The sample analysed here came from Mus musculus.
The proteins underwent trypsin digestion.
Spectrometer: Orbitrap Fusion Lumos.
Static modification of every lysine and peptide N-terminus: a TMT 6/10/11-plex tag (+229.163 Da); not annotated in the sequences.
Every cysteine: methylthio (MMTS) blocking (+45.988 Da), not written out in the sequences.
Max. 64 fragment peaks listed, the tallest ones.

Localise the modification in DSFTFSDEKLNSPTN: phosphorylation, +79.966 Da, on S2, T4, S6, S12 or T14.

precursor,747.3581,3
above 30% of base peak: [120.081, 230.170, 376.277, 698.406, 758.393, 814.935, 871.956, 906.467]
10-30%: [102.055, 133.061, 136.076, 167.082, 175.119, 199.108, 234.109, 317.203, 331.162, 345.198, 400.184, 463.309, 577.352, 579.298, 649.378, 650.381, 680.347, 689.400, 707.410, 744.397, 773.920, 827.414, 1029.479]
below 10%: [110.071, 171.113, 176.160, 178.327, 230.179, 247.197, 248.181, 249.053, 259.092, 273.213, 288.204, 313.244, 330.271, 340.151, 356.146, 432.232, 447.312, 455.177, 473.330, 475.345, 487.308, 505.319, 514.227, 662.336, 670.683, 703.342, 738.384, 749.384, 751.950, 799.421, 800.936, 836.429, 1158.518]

For y2 at 234.109 and y3 at 331.162, S12 gives a match and placement on T14 gives none. The signal assigned to b9 2+ at 758.393, b10 2+ at 814.935 and b11 2+ at 871.956 is compatible with S12 and not with S6. b9 2+ at 758.393, b10 2+ at 814.935 and b11 2+ at 871.956 can be explained by S12 but not by T4. The site is S12, and the peptide is written DSFTFSDEKLNS[Phospho]PTN.

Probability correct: 0.99
Annotated peaks: 102.055 [immonium E], 120.081 [immonium F], 133.061 [y1], 230.170 [intact tag], 234.109 [y2], 317.203 [a1], 331.162 [y3], 345.198 [b1], 400.184 [y4-H3PO4], 432.232 [b2], 514.227 [y5-H3PO4], 579.298 [b3], 662.336 [b4-H2O], 680.347 [b4], 749.384 [b9-H2O 2+], 758.393 [b9 2+], 799.421 [a5], 814.935 [b10 2+], 827.414 [b5], 871.956 [b11 2+], 906.467 [b12-H3PO4 2+], 1029.479 [b7], 1158.518 [b8]